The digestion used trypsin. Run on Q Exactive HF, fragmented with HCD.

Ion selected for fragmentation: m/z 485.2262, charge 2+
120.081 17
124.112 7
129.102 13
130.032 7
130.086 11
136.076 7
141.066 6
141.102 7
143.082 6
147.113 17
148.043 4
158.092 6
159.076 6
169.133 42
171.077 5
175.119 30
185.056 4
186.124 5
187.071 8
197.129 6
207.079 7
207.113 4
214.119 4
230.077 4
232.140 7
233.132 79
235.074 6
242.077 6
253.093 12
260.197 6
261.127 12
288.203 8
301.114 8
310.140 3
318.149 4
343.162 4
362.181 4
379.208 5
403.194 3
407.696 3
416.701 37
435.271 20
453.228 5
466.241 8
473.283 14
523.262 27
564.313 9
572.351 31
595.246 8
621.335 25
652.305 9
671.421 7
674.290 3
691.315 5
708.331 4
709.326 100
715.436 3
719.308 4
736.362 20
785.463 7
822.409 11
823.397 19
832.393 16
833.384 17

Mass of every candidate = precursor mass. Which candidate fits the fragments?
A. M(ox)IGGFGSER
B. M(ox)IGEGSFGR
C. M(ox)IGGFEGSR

B

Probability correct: 99%
Marked peaks:
709.326  y7
233.132  a2
175.119  y1
523.262  y5
120.081  immonium F
261.127  b2
822.409  y8
652.305  y6
187.071  internal GE
466.241  y4
232.140  y2
158.092  y1-17
197.129  b2-64
159.076  internal GE-28
453.228  p-64(2+)
379.208  y3
691.315  y7-18
318.149  b3
362.181  y3-17
403.194  y8-17(2+)